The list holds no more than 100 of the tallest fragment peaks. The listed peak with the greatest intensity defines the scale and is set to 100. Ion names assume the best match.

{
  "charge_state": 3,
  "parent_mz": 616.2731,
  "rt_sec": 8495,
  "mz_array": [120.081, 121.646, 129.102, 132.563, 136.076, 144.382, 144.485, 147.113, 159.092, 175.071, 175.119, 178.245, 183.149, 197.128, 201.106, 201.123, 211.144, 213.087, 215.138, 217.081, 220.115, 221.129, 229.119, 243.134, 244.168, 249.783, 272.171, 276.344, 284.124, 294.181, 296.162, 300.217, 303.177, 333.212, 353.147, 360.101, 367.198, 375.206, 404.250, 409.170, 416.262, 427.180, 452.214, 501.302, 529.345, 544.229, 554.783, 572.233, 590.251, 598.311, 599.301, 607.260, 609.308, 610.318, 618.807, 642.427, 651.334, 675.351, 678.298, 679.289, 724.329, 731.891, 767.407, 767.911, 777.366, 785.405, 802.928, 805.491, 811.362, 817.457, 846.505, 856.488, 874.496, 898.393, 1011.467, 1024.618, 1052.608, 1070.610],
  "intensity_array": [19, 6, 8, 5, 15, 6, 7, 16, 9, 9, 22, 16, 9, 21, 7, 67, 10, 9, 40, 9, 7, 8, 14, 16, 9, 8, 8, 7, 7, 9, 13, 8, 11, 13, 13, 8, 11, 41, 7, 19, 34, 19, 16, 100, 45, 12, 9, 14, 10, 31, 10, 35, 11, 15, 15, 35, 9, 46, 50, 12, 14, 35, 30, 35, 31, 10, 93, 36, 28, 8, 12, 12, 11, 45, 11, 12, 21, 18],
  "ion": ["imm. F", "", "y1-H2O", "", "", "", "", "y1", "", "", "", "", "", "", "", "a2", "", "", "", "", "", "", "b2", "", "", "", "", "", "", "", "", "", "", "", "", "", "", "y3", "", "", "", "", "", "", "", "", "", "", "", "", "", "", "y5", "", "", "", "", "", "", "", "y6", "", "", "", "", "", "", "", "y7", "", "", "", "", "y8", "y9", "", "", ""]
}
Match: DIFTDDELSSDSFPMK, probability 99%
Chemical formula: C80H119N17O31S; Protein's organism: Caenorhabditis elegans; Observed mass: 1845.797 Da; Order not fixed by the main ion series: D1-I2, F3-E7, S12-F13, P14-M15

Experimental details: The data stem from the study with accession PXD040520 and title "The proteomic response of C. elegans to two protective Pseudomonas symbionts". This one is from Caenorhabditis elegans. Sample details: material: whole body; genotype: wild type; treatment: Escherichia coli OP50 (control); time: 12 h post L4 (young adult); medium: peptone-free medium plates. For digestion, trypsin was used. Peptides were fragmented with HCD and the spectra were recorded on Orbitrap Fusion Lumos.